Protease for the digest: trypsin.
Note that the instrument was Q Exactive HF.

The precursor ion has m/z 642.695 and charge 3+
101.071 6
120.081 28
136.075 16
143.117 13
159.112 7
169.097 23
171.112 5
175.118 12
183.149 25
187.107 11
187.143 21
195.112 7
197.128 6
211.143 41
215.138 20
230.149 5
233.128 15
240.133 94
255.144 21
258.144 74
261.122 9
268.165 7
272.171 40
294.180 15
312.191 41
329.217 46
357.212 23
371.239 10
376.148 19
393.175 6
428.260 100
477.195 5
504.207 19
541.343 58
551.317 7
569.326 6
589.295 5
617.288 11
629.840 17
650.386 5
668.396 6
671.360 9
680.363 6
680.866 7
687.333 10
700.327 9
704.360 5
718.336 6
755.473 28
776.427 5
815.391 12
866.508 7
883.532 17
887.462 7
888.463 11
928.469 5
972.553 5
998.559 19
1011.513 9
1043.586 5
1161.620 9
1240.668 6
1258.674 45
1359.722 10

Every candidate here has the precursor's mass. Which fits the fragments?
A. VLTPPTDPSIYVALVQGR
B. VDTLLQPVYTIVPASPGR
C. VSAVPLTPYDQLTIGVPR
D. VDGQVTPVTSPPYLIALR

VSAVPLTPYDQLTIGVPR, choice C.

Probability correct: 99%
Peak assignments:
  101.071 Q immonium
  136.075 Y immonium
  143.117 int AV-CO
  159.112 a(2)
  169.097 b(2)-H2O
  171.112 int AV
  175.118 y(1)
  183.149 int PL-CO
  187.107 b(2)
  187.143 int LT-CO
  197.128 int VP
  211.143 int PL
  215.138 int LT
  230.149 a(3)
  233.128 int PY-CO
  240.133 b(3)-H2O
  255.144 y(2)-NH3
  258.144 b(3)
  261.122 int PY
  268.165 int AVP
  272.171 y(2)
  294.180 int PLT-H2O
  312.191 int PLT
  329.217 a(4)
  357.212 b(4)
  371.239 y(3)
  376.148 int PYD
  428.260 y(4)
  477.195 int TPYD
  504.207 int PYDQ
  541.343 y(5)
  617.288 int PYDQL
  629.840 y(11)++
  650.386 b(7)-H2O
  668.396 b(7)
  671.360 y(12)-H2O++
  680.363 y(12)++
  680.866 y(12)++ 13C
  687.333 int PLTPYD
  718.336 int PYDQLT
  755.473 y(7)
  776.427 y(14)-H2O++
  866.508 y(8)-NH3
  883.532 y(8)
  998.559 y(9)
  1161.620 y(10)
  1240.668 y(11)-H2O
  1258.674 y(11)
  1359.722 y(12)